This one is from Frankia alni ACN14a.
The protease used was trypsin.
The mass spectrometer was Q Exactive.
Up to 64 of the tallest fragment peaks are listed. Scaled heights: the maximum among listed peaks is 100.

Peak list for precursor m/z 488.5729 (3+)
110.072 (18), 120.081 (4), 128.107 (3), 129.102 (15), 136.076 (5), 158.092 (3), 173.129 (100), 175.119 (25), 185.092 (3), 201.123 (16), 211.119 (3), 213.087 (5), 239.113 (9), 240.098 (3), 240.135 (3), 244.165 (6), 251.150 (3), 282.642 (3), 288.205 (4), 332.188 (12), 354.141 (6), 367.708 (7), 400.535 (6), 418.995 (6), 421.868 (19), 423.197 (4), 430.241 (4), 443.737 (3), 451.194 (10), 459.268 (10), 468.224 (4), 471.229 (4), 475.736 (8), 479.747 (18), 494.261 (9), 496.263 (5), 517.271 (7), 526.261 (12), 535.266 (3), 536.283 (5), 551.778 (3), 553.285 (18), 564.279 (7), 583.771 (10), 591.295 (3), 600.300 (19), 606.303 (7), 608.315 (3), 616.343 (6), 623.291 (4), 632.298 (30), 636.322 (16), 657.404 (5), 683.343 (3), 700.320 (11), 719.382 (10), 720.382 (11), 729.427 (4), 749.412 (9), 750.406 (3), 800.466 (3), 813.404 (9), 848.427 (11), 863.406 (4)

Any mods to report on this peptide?
Yes, the peptide has oxidation on M8.

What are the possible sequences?
SLPDTHLM[Oxidation]GPSHR
Assignment confidence: 99%
Other candidates: n/a

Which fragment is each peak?
110.072 (imm(H)), 158.092 (y1-NH3), 173.129 (a2), 175.119 (y1), 185.092 (internal PS), 201.123 (b2), 211.119 (internal TH-CO), 213.087 (internal PD), 239.113 (internal TH), 251.150 (internal HL), 354.141 (internal DTH), 421.868 (y11+++), 443.737 (y8-CH4SO++), 451.194 (internal PDTH), 475.736 (y8++), 494.261 (y9-CH4SO++), 496.263 (y4), 526.261 (y9++), 553.285 (y5), 564.279 (internal PDTHL), 583.771 (y10++), 600.300 (y11-CH4SO++), 623.291 (y11-H2O++), 632.298 (y11++), 636.322 (y6-CH4SO), 700.320 (y6), 813.404 (y7)
Likely also present: RLNAAHALVGSPTR (3+, m/z 488.28): 517.271 (y5), 616.343 (y6), 729.427 (y7), 800.466 (y8)